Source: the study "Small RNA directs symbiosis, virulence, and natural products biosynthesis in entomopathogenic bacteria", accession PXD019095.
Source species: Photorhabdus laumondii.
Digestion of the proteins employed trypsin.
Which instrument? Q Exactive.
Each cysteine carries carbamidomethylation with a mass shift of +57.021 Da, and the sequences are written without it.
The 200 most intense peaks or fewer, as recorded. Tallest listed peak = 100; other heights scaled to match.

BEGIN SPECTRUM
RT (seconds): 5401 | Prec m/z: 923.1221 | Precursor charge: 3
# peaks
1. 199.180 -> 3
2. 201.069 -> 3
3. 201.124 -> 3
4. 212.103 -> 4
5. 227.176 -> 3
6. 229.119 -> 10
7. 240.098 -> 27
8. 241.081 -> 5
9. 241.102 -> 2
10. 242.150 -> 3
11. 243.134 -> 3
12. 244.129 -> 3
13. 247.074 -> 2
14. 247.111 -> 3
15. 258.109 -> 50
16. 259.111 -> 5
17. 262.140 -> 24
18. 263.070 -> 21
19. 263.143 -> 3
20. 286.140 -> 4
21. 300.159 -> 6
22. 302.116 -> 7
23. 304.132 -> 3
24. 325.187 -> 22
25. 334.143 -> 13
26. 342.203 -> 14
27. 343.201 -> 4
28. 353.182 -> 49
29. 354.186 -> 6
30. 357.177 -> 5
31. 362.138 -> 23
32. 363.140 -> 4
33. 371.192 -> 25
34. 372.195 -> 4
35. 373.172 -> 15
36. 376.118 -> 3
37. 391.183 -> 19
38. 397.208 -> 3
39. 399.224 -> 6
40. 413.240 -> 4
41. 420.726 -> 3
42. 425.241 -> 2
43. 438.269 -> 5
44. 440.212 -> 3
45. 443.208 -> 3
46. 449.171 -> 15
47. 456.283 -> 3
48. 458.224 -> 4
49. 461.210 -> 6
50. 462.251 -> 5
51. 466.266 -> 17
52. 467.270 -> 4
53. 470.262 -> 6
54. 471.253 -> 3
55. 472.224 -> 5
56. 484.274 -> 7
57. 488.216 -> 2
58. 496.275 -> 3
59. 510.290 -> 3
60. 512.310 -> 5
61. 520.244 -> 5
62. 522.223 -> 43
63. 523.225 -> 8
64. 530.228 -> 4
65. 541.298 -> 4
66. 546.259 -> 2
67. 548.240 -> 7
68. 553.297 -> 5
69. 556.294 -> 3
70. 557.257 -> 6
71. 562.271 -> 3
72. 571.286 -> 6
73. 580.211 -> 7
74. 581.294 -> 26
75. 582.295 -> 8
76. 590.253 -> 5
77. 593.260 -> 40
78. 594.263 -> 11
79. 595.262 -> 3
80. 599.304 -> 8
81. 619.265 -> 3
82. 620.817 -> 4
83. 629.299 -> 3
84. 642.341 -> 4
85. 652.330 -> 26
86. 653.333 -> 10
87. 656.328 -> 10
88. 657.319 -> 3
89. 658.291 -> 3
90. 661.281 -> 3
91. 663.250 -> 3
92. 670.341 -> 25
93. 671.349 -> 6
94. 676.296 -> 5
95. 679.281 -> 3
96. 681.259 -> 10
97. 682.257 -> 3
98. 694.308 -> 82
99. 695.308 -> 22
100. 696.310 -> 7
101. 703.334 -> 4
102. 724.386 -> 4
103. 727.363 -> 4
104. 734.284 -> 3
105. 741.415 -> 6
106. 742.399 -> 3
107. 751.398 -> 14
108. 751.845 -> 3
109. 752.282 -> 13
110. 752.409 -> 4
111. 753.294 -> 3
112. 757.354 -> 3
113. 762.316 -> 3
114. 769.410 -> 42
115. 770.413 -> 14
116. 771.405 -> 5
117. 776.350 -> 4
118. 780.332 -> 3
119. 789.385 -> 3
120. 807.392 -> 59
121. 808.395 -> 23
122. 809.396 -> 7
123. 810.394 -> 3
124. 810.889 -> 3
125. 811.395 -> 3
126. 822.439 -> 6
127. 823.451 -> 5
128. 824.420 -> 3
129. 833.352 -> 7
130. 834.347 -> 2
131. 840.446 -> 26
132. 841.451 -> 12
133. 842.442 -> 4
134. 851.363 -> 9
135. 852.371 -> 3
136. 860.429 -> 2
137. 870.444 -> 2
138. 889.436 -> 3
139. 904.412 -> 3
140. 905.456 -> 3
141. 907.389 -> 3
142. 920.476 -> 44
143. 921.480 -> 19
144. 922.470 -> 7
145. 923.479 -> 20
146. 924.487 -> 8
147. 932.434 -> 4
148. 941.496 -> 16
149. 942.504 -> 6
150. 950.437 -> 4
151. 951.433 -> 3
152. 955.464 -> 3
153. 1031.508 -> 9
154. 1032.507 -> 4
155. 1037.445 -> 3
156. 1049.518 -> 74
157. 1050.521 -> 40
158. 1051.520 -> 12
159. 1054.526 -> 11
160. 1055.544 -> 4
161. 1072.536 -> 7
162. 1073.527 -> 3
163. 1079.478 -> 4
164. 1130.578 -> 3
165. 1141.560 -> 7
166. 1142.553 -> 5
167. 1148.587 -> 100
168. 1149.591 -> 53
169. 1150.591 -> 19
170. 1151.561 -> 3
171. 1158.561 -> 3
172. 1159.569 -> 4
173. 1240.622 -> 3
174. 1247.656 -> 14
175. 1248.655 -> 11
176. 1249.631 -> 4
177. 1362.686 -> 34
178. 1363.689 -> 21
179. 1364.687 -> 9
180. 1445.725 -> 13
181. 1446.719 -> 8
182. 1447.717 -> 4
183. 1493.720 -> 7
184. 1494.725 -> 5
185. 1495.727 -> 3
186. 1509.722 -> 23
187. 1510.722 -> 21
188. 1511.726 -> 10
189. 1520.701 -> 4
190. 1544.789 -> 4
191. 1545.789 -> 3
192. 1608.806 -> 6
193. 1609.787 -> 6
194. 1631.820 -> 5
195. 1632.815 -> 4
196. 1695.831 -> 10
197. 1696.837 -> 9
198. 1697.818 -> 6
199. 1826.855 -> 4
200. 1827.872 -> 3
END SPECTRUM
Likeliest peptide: EQILDAVATMSVM[Oxidation]DVVELITAMEDK
Chance of being right: 99%
Mods: oxidation on M13 | Formula: C117H199N27O43S3 | Monoisotopic mass: 2766.3377 Da | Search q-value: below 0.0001 | Residues whose order the peaks leave open: E1-Q2, D24-K25
Interpreted peaks:
262.14 → y(2)
391.18 → y(3)
522.22 → y(4)
593.26 → y(5)
694.31 → y(6)
807.39 → y(7)
920.48 → y(8)
1049.52 → y(9)
1148.59 → y(10)
1247.66 → y(11)
1362.69 → y(12)
1509.72 → y(13)
1695.83 → y(15)
1826.86 → y(16)
258.11 → b(2)
371.19 → b(3)
484.27 → b(4)
599.30 → b(5)
670.34 → b(6)
769.41 → b(7)
840.45 → b(8)
941.50 → b(9)
1072.54 → b(10)
1159.57 → b(11)
1520.70 → b(14)
244.13 → y(2)-H2O
373.17 → y(3)-H2O
676.30 → y(6)-H2O
789.39 → y(7)-H2O
1031.51 → y(9)-H2O
1130.58 → y(10)-H2O
1445.73 → y(13)-CH4SO
1544.79 → y(14)-CH4SO
1631.82 → y(15)-CH4SO
240.10 → b(2)-H2O
241.08 → b(2)-NH3
353.18 → b(3)-H2O
466.27 → b(4)-H2O
581.29 → b(5)-H2O
652.33 → b(6)-H2O
751.40 → b(7)-H2O
822.44 → b(8)-H2O
1054.53 → b(10)-H2O
1141.56 → b(11)-H2O
1240.62 → b(12)-H2O
343.20 → a(3)
456.28 → a(4)
642.34 → a(6)
741.42 → a(7)
199.18 → internal IL-CO
201.12 → internal LD-CO
227.18 → internal IL
229.12 → internal LD
242.15 → internal QI
243.13 → internal EL
247.11 → internal VM[Oxidation]
263.07 → internal M[Oxidation]D
286.14 → internal DAV
300.16 → internal LDA
304.13 → internal ATM
334.14 → internal SVM[Oxidation]
342.20 → internal ILD
357.18 → internal DAVA
362.14 → internal VM[Oxidation]D
376.12 → internal MED
399.22 → internal LDAV
413.24 → internal ILDA
443.21 → internal DVVE
449.17 → internal SVM[Oxidation]D
461.21 → internal VM[Oxidation]DV
470.26 → internal QILD
241.10 → b(2)-H2O 13C
259.11 → b(2) 13C
263.14 → y(2) 13C
354.19 → b(3)-H2O 13C
363.14 → internal VM[Oxidation]D 13C
372.20 → b(3) 13C
467.27 → b(4)-H2O 13C
523.23 → y(4) 13C
582.30 → b(5)-H2O 13C
594.26 → y(5) 13C
595.26 → y(5) 13C2
653.33 → b(6)-H2O 13C
671.35 → b(6) 13C
695.31 → y(6) 13C
696.31 → y(6) 13C2
752.41 → b(7)-H2O 13C
770.41 → b(7) 13C
771.41 → b(7) 13C2
808.40 → y(7) 13C
809.40 → y(7) 13C2
810.39 → y(7) 13C3
823.45 → b(8)-H2O 13C
841.45 → b(8) 13C
842.44 → b(8) 13C2
921.48 → y(8) 13C
922.47 → y(8) 13C2
942.50 → b(9) 13C
1032.51 → y(9)-H2O 13C
1050.52 → y(9) 13C
1051.52 → y(9) 13C2
1055.54 → b(10)-H2O 13C
1073.53 → b(10) 13C
1142.55 → b(11)-H2O 13C
1149.59 → y(10) 13C
1150.59 → y(10) 13C2
1248.66 → y(11) 13C
1363.69 → y(12) 13C
1364.69 → y(12) 13C2
1446.72 → y(13)-CH4SO 13C
1447.72 → y(13)-CH4SO 13C2
1510.72 → y(13) 13C
1511.73 → y(13) 13C2
1545.79 → y(14)-CH4SO 13C
1632.82 → y(15)-CH4SO 13C
1696.84 → y(15) 13C
1697.82 → y(15) 13C2
1827.87 → y(16) 13C